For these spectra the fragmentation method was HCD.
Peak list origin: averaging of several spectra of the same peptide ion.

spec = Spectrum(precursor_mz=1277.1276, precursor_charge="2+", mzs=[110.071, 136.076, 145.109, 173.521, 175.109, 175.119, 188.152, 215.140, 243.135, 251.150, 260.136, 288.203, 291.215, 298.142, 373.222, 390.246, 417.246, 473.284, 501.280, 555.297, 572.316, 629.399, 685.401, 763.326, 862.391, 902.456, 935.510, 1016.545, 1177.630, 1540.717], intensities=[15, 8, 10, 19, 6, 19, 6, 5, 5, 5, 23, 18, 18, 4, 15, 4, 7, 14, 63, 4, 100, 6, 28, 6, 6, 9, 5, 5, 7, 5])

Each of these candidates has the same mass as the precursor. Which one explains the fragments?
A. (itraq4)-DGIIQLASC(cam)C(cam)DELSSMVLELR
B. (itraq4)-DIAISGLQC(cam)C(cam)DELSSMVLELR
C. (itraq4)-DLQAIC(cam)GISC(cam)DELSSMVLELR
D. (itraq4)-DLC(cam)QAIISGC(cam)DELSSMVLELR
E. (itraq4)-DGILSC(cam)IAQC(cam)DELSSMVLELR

It is C, (itraq4)-DLQAIC(cam)GISC(cam)DELSSMVLELR. Ion matches (b and y): 5 for A, 6 for B, 10 for C, 6 for D and 5 for E.

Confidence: very high, 99%
Marked peaks: {"tag ion": 145.109, "y1": 175.119, "internal EL-CO": 215.140, "internal EL": 243.135, "b1": 260.136, "y2": 288.203, "b2": 373.222, "y3": 417.246, "a3": 473.284, "b3": 501.280, "b4": 572.316, "y5": 629.399, "b5": 685.401, "b7": 902.456}